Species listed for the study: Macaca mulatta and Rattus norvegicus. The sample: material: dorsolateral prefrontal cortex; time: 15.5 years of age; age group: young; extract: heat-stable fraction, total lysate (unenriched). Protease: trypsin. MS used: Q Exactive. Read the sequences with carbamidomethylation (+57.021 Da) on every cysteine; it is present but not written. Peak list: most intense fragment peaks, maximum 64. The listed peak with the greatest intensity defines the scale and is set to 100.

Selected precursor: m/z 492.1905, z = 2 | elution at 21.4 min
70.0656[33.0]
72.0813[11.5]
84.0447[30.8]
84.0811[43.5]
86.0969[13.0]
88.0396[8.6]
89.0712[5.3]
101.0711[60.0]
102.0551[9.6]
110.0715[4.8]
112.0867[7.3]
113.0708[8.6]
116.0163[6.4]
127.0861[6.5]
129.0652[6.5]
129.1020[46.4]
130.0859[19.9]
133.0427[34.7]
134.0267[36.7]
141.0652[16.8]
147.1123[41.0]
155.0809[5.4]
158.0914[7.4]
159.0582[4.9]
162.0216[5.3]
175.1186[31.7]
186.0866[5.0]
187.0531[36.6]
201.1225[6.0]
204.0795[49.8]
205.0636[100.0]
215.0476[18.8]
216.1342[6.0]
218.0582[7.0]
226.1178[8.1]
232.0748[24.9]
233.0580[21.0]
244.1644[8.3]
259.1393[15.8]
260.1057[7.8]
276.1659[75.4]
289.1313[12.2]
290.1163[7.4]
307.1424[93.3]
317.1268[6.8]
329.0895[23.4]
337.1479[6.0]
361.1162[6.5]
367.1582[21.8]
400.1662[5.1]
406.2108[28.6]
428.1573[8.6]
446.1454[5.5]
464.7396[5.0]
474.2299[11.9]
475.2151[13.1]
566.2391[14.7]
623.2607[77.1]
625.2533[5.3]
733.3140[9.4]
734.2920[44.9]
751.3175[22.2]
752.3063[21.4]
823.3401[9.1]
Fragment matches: 72.0813 = Imm-V; 84.0811 = Imm-K-NH3; 129.1020 = y1-H2O; 130.0859 = y1-NH3; 133.0427 = a1; 147.1123 = y1; 204.0795 = a2; 232.0748 = b2; 289.1313 = y2-H2O; 290.1163 = y2-NH3; 307.1424 = y2; 317.1268 = internal GCV; 361.1162 = b3; 406.2108 = y3; 566.2391 = y4; 623.2607 = y5; 752.3063 = y6; 823.3401 = y7
Candidate: CAQ(deam)GCVCK (confidence 0.85)
Mods: deamidation on Q3 | Formula: C36H62N12O14S3 | Precursor error: -0.6 ppm | Explained intensity: 40% | Cleavages seen: 7 of 7 | Residues the ladder does not order: none